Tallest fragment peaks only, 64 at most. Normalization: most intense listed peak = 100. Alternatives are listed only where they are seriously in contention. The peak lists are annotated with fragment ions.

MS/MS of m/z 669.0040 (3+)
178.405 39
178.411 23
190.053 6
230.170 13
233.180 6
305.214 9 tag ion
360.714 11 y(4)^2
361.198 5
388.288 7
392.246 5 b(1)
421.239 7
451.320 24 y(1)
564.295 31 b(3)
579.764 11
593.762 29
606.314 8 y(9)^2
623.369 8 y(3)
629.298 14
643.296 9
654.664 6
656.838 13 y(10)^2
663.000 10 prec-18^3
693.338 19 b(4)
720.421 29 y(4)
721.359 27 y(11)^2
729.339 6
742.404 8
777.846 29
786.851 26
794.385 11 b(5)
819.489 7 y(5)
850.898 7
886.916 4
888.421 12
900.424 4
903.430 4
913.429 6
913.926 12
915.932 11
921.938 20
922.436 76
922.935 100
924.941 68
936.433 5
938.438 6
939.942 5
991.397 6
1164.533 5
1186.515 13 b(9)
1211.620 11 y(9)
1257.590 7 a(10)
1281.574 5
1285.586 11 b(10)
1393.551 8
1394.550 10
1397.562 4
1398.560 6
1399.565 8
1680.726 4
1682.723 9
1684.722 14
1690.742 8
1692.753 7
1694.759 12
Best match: [TMTpro]-SGDETPGSEVPGDK[TMTpro] + a sodium ion in place of a proton (+21.982 Da) (site open), probability 0.90
Species: Homo sapiens
Measured neutral mass: 2003.990 Da

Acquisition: Organism: Homo sapiens. Digestion of the proteins employed trypsin. Fragmentation: HCD; instrument: Orbitrap Fusion Lumos.